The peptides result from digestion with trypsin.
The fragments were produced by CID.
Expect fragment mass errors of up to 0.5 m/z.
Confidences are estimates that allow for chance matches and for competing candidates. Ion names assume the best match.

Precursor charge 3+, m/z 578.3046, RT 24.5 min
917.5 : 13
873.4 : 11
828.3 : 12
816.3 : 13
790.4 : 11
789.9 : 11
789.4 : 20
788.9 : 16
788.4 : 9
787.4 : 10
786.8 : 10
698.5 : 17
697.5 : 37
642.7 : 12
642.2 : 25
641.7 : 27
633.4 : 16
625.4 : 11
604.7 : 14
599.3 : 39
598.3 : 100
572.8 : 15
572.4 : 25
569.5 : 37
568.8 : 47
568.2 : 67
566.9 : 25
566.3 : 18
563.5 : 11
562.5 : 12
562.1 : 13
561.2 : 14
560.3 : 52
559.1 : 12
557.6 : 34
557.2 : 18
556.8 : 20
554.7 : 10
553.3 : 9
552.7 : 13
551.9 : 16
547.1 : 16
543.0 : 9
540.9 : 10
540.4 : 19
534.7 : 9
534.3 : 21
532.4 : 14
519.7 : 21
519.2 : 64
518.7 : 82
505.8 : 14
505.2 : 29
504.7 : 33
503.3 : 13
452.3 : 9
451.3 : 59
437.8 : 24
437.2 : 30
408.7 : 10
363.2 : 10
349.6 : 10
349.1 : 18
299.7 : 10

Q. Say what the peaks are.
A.
  451.3 y1
  598.3 y2
  697.5 y3
  917.5 y5
  816.3 b4
  408.7 b4++
  873.4 b5
  437.2 b5++
  518.7 b6++
  568.2 b7++
  452.3 y1 isotope
  599.3 y2 isotope
  698.5 y3 isotope

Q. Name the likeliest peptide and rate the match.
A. [TMTpro]-HDC[Carbamidomethyl]VGYVM[Oxidation]K[TMTpro] (prob. 0.99)

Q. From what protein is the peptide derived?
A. Ubiquitin carboxyl-terminal hydrolase 11 (USP11, P51784), residues 767 to 775.

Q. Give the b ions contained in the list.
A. b4, b5, b6 and b7.

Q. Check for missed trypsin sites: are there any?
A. No missed cleavages.